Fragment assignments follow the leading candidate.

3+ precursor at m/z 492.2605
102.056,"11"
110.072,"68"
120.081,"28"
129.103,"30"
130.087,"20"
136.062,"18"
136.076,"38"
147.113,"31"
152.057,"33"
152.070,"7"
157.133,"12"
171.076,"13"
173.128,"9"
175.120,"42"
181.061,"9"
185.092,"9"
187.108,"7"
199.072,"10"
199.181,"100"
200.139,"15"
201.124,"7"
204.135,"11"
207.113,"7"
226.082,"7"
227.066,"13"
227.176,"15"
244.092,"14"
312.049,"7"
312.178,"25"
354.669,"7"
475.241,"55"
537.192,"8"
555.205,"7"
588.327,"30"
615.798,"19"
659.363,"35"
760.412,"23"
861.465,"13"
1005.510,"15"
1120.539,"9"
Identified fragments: 175.120 y(1) | 312.178 y(2) | 475.241 y(3) | 588.327 y(4) | 659.363 y(5) | 760.412 y(6) | 861.465 y(7) | 1005.510 y(9) | 1120.539 y(10) | 227.176 b(2) | 615.798 y(11)-H2O++ | 199.181 a(2) | 244.092 QD internal | 110.072 H immonium | 136.076 Y immonium
Sequence: LIQDGSTTAIYHR
Est. probability: 99%
Close rivals: none in contention
Modified residues: none; Monoisotopic mass: 1473.7576 Da; Mass error: +1.4 ppm; Intensity explained: 60%; Bonds covered: 10 of 12; Species: Caenorhabditis elegans; Neutral mass: 1473.760 Da; Order not shown by the fragments: G5-S6

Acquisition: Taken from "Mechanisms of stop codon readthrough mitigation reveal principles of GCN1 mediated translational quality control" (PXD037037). Species listed for the study: Caenorhabditis elegans and Homo sapiens. Enzymatic digestion was performed using trypsin. Instrument used: Q Exactive HF. Fragmentation used: HCD.